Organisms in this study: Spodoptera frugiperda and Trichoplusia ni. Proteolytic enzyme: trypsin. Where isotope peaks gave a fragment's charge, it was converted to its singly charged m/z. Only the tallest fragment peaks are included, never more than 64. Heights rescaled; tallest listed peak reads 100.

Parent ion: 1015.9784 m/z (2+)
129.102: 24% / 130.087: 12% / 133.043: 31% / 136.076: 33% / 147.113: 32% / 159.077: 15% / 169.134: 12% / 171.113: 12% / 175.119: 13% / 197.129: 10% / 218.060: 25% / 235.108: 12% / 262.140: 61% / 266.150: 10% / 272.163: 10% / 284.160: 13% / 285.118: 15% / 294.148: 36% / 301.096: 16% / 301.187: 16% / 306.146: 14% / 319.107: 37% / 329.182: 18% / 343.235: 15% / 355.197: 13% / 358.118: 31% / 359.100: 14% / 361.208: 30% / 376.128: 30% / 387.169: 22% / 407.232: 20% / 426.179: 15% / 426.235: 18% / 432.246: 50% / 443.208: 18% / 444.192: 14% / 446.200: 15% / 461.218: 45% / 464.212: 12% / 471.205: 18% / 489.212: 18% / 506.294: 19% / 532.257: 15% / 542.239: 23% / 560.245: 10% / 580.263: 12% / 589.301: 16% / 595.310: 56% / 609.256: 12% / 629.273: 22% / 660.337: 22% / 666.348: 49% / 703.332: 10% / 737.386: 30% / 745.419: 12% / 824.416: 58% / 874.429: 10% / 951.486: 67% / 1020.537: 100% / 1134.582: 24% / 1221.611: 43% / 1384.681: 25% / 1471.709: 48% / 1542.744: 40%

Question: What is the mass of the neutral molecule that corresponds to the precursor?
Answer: The m/z less the proton mass (1.00728), all multiplied by 2, is 2029.942 Da.

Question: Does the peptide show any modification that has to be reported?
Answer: Yep: carbamidomethylation on C1.

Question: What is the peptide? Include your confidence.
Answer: C[+57.0215]GTGLASYSNPVSAAYAVDK (99%)

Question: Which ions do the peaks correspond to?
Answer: 129.102 [y1-H2O], 130.087 [y1-NH3], 133.043 [a1], 136.076 [immonium Y], 147.113 [y1], 159.077 [GT internal], 169.134 [PV-CO internal], 171.113 [GL internal], 197.129 [PV internal], 218.060 [b2], 235.108 [AY internal], 262.140 [y2], 266.150 [PVS-H2O internal], 272.163 [TGL internal], 284.160 [PVS internal], 301.096 [b3-H2O], 306.146 [AAY internal], 319.107 [b3], 329.182 [GTGL internal], 355.197 [PVSA internal], 358.118 [b4-H2O], 361.208 [y3], 376.128 [b4], 426.235 [PVSAA internal], 432.246 [y4], 461.218 [a5], 471.205 [b5-H2O], 489.212 [b5], 532.257 [a6], 542.239 [b6-H2O], 560.245 [b6], 589.301 [PVSAAY internal], 595.310 [y5], 629.273 [b7-H2O], 666.348 [y6], 737.386 [y7], 824.416 [y8], 1020.537 [y10], 1134.582 [y11], 1221.611 [y12], 1384.681 [y13], 1471.709 [y14], 1542.744 [y15]

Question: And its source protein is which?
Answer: RNA-binding protein 45 (LOC118262478, A0A9R0CUK6, Spodoptera frugiperda), residues 266 to 285; it is shared, with other genes numbering 1.

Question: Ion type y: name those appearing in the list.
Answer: y1, y2, y3, y4, y5, y6, y7, y8, y10, y11, y12, y13, y14 and y15.

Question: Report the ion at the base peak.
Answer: The m/z 1020.537 peak is y10, meaning the last 10 residues (PVSAAYAVDK), charge 1+.